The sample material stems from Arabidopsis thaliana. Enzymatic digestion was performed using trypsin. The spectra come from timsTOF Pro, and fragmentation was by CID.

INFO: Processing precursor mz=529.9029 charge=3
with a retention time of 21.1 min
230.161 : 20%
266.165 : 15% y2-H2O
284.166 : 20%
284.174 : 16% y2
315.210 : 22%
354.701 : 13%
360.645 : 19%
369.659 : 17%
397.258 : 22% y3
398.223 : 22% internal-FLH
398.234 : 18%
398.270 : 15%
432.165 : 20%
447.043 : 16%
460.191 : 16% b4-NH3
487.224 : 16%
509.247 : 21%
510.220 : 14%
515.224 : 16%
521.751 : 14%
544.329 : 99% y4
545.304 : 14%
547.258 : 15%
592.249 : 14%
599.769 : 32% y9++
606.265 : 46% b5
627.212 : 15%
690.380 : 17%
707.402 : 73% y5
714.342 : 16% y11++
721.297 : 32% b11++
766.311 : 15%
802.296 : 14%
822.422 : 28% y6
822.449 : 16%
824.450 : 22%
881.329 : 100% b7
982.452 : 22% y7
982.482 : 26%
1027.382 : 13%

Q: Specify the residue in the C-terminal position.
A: K (lysine).

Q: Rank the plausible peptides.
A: C[Carbamidomethyl]TKSEC[Carbamidomethyl]DYFLHK
Confidence: very strong

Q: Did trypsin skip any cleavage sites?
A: Number missed: 1, directly after K3.

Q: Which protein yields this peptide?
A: Protein VACUOLELESS GAMETOPHYTES (VLG, Q6NQN8), residues 43 to 54 (other genes whose proteins hold it: 6).

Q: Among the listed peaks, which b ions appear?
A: b5, b7 and b11.

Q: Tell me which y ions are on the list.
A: y2, y3, y4, y5, y6, y7, y9 and y11.